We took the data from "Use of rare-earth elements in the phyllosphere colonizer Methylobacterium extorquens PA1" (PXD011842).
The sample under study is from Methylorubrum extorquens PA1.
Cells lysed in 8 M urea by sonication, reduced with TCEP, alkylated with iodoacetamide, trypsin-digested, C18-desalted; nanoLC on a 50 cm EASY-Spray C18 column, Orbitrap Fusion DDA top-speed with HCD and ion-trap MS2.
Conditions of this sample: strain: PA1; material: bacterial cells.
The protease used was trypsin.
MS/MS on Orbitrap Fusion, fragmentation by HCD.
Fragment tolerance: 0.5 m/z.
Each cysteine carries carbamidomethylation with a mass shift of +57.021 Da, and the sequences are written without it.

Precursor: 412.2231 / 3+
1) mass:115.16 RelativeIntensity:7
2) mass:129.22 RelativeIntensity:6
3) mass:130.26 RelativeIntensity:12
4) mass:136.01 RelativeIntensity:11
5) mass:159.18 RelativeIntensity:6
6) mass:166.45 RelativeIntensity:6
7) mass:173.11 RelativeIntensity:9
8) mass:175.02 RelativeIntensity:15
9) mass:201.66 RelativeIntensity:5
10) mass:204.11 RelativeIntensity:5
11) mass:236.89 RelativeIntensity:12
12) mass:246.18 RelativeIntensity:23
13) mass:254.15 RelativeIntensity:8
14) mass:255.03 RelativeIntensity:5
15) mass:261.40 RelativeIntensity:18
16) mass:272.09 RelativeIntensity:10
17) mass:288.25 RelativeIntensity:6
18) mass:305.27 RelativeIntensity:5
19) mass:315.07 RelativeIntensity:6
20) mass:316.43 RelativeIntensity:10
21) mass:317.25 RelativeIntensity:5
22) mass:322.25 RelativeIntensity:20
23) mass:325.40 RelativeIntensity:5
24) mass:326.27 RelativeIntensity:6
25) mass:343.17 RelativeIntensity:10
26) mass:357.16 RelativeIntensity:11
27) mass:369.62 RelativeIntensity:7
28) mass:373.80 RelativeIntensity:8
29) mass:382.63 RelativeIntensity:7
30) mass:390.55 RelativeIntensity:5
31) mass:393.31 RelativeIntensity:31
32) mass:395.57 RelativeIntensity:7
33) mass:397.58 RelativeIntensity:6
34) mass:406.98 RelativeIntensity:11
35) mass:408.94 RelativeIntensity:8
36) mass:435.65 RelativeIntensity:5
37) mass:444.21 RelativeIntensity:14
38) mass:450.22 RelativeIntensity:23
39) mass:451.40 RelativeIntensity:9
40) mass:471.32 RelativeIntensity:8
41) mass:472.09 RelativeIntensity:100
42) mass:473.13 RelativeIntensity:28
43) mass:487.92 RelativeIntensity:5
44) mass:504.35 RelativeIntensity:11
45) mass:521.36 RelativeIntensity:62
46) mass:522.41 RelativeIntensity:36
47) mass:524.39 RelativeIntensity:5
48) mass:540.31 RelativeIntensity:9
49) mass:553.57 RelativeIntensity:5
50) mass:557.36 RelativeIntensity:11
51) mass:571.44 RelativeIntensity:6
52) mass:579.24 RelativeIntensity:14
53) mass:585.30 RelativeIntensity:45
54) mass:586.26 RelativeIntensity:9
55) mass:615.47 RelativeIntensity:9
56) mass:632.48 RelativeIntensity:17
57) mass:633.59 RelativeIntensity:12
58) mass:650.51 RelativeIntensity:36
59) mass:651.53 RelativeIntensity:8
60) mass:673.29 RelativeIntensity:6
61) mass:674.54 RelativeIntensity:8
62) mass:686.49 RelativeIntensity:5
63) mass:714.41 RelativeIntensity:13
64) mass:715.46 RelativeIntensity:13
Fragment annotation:
mz,ion
450.22,y3 +FRK
521.36,y4 +A
261.40,y4(2+)
650.51,y5 +E
272.09,b2 +DR
343.17,b3 +A
472.09,b4 +E
236.89,b4(2+)
585.30,b5 +I
714.41,b6 +E
393.31,b7(2+) +A
504.35,y4-NH3
254.15,b2-H2O
444.21,a4
451.40,y3 13C
473.13,b4 13C
586.26,b5 13C
651.53,y5 13C
Suggested sequence: DRAEIEAFRK
How sure: firm, 99%
Chemical formula: C53H87N17O17; Error: +0.7 ppm; Backbone bonds with an ion: 6 of 9; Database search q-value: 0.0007; Source protein: Glutathione synthetase (gshB, A0AAX3WL19); Residues: 143-152; Neutral mass: 1233.647 Da; Order taken from the database: D1-R2, F8-K10